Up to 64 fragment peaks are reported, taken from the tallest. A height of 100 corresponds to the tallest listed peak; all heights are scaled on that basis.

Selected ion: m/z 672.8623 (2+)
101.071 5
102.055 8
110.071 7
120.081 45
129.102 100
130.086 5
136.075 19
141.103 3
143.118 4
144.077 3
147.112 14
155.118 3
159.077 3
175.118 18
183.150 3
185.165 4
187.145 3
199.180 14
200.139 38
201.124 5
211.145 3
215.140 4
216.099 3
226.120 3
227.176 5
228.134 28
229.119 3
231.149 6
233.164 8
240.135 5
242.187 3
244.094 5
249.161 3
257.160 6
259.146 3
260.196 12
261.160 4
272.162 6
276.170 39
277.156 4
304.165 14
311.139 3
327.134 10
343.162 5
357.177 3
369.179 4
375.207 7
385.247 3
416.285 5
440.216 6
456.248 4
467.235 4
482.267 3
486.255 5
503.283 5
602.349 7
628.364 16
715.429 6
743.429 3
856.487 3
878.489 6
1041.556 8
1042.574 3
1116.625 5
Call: (+57.02)-VFYYLVQDLK (moderate, 70%)
Neutral mass: 1343.710 Da
Interpreted peaks: 129.102 is a1, 120.081 is immonium F, 276.170 is a2, 200.139 is int VQ-28, 228.134 is int VQ, 136.075 is immonium Y, 304.165 is b2, 147.112 is y1, 260.196 is y2, 327.134 is int YY, 1041.556 is y8, 602.349 is y5, 878.489 is y7, 715.429 is y6, 440.216 is int YYL, 201.124 is int DL-28, 130.086 is y1-17, 503.283 is y4, 486.255 is y4-17, 101.071 is immonium Q, 343.162 is int VQD, 244.094 is int QD, 467.235 is b3, 277.156 is int YL, 229.119 is int DL, 357.177 is int QDL, 249.161 is int YL-28, 311.139 is int FY, 242.187 is y2-18, 216.099 is int QD-28

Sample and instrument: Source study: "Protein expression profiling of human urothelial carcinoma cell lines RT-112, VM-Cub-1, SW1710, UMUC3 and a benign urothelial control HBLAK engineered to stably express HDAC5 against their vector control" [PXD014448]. Sample source (organism): Homo sapiens. Experimental condition: strain: UM-UC-3; material: cultured cells; genotype: empty vector control; health: urothelial carcinoma; medium: DMEM GlutaMAX with 10% fetal calf serum. Digest: trypsin. Acquisition details: instrument Q Exactive, fragmentation HCD.